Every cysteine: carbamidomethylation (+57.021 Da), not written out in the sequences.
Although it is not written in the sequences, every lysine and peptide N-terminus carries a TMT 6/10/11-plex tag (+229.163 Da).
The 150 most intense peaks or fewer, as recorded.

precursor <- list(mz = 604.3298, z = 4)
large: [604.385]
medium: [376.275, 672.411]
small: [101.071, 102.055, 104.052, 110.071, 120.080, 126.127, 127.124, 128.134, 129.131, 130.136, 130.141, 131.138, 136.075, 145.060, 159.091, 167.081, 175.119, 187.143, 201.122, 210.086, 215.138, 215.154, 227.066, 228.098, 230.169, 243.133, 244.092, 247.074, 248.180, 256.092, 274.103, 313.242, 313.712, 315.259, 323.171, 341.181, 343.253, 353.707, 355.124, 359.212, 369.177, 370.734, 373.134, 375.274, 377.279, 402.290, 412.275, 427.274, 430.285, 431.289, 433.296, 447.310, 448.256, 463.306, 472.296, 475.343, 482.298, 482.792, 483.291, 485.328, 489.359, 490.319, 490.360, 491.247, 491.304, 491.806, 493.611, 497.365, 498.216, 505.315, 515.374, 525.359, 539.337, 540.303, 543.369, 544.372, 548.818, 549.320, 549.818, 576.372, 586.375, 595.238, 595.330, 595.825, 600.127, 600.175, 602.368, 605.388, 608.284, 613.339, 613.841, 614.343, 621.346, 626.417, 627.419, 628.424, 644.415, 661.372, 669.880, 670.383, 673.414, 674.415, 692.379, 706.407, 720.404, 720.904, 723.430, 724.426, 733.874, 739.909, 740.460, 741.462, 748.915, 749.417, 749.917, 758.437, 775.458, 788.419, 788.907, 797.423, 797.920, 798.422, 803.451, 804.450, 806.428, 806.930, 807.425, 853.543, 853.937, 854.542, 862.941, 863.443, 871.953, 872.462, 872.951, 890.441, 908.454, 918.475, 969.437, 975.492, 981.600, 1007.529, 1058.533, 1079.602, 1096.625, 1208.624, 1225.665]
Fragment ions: [(376.275, "y1+"), (489.359, "y2+"), (626.417, "y3+"), (313.712, "y3++"), (740.460, "y4+"), (370.734, "y4++"), (853.543, "y5+"), (427.274, "y5++"), (981.600, "y6+"), (491.304, "y6++"), (1096.625, "y7+"), (548.818, "y7++"), (1225.665, "y8+"), (613.339, "y8++"), (669.880, "y9++"), (720.404, "y10++"), (748.915, "y11++"), (806.428, "y12++"), (871.953, "y13++"), (343.253, "b1+"), (430.285, "b2+"), (543.369, "b3+"), (672.411, "b4+"), (803.451, "b5+"), (918.475, "b6+"), (975.492, "b7+"), (723.430, "y4-NH3+"), (482.792, "y6-NH3++"), (1079.602, "y7-NH3+"), (540.303, "y7-NH3++"), (661.372, "y9-NH3++"), (739.909, "y11-H2O++"), (797.423, "y12-H2O++"), (862.941, "y13-H2O++"), (412.275, "b2-H2O+"), (525.359, "b3-H2O+"), (1058.533, "b8-H2O+"), (315.259, "a1+"), (402.290, "a2+"), (515.374, "a3+"), (644.415, "a4+"), (775.458, "a5+"), (187.143, "int TL-CO"), (201.122, "int SI"), (215.138, "int TL"), (243.133, "int IE"), (244.092, "int DQ"), (247.074, "int MN[Deamidated]"), (256.092, "int N[Deamidated]GT-H2O"), (274.103, "int N[Deamidated]GT"), (355.124, "int EDQ-H2O"), (373.134, "int EDQ"), (101.071, "immonium Q"), (102.055, "immonium E"), (104.052, "immonium M"), (110.071, "immonium H"), (230.169, "tag ion"), (126.127, "reporter"), (127.124, "reporter"), (128.134, "reporter"), (129.131, "reporter"), (130.136, "reporter"), (130.141, "reporter"), (131.138, "reporter"), (377.279, "y1+ 13C"), (431.289, "b2+ 13C"), (483.291, "y6-NH3++ 13C"), (490.360, "y2+ 13C"), (491.806, "y6++ 13C"), (544.372, "b3+ 13C"), (549.320, "y7++ 13C"), (549.818, "y7++ 13C2"), (613.841, "y8++ 13C"), (614.343, "y8++ 13C2"), (627.419, "y3+ 13C"), (628.424, "y3+ 13C2"), (670.383, "y9++ 13C"), (673.414, "b4+ 13C"), (674.415, "b4+ 13C2"), (720.904, "y10++ 13C"), (741.462, "y4+ 13C"), (749.417, "y11++ 13C"), (749.917, "y11++ 13C2"), (797.920, "y12-H2O++ 13C"), (798.422, "y12-H2O++ 13C2"), (804.450, "b5+ 13C"), (806.930, "y12++ 13C"), (807.425, "y12++ 13C2"), (854.542, "y5+ 13C"), (863.443, "y13-H2O++ 13C"), (872.462, "y13++ 13C")]
First choice: ISIEMN[Deamidated]GTLEDQLNHLK, very strong
Modified residues: deamidation on N6 | Calculated monoisotopic mass: 2413.2929 Da | Cleavages seen: 16 of 16 | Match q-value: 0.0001 | Observed mass: 2413.290 Da

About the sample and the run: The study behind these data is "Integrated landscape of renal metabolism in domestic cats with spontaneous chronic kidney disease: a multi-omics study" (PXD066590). Sample: Felis catus. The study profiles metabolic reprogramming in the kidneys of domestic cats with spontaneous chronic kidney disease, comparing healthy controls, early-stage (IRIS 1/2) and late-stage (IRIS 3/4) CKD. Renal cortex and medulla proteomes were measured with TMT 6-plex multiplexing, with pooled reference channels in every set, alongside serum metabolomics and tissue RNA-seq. Conditions of this sample: material: kidney cortex. The proteins underwent trypsin digestion. Data acquired on Orbitrap Fusion Lumos.